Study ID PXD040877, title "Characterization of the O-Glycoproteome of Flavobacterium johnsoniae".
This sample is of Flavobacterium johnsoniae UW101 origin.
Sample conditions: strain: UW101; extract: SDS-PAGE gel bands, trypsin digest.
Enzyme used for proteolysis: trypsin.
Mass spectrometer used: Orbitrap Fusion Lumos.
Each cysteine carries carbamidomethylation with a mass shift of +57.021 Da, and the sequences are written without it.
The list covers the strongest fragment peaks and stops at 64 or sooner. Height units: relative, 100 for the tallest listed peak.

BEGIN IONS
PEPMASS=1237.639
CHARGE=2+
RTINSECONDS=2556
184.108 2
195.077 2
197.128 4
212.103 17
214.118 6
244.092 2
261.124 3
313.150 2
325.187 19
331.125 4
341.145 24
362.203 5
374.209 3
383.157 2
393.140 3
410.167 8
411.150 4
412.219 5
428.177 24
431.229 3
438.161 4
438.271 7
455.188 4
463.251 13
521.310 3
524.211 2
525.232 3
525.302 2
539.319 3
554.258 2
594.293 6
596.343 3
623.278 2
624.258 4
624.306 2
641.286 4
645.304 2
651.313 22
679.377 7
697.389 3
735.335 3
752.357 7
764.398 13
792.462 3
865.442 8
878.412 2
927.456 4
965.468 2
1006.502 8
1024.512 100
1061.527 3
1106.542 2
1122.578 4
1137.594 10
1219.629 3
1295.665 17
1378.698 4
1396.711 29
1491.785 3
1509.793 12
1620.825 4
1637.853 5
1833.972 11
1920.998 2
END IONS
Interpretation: VNPNESPVQITGTIPYLGMTGSAK (prob. 99%)
Formula: C108H176N28O36S; Share of listed intensity explained: 84%; Backbone bonds with an ion: 15 of 23; Source protein: T9SS type A sorting domain-containing protein (Fjoh_3777, A5FDD4); Position in protein: 271-294; Species: Flavobacterium johnsoniae; Residues whose order the peaks leave open: V1-N2, P3-E5, P7-V8, G12-T13, G21-K24
Fragment assignments: 184.108 [int NP-28] | 197.128 [int PV] | 212.103 [int NP] | 214.118 [b2] | 244.092 [int NE] | 261.124 [int PY] | 325.187 [int PVQ] | 331.125 [int NES] | 341.145 [int PNE] | 362.203 [y4] | 374.209 [int IPY] | 412.219 [int SPVQ] | 428.177 [int PNES] | 431.229 [int PYLG] | 438.271 [int PVQI] | 455.188 [int NPNE] | 463.251 [y5] | 525.232 [int PNESP] | 539.319 [int PVQIT] | 554.258 [b5] | 594.293 [y6] | 596.343 [int PVQITG] | 623.278 [b6-18] | 624.258 [b6-17] | 641.286 [b6] | 651.313 [y7] | 764.398 [y8] | 927.456 [y9] | 965.468 [b9] | 1006.502 [y10-18] | 1024.512 [y10] | 1061.527 [b10-17] | 1137.594 [y11] | 1295.665 [y13] | 1378.698 [y14-18] | 1396.711 [y14] | 1491.785 [y15-18] | 1509.793 [y15] | 1620.825 [y16-17] | 1637.853 [y16] | 1833.972 [y18] | 1920.998 [y19]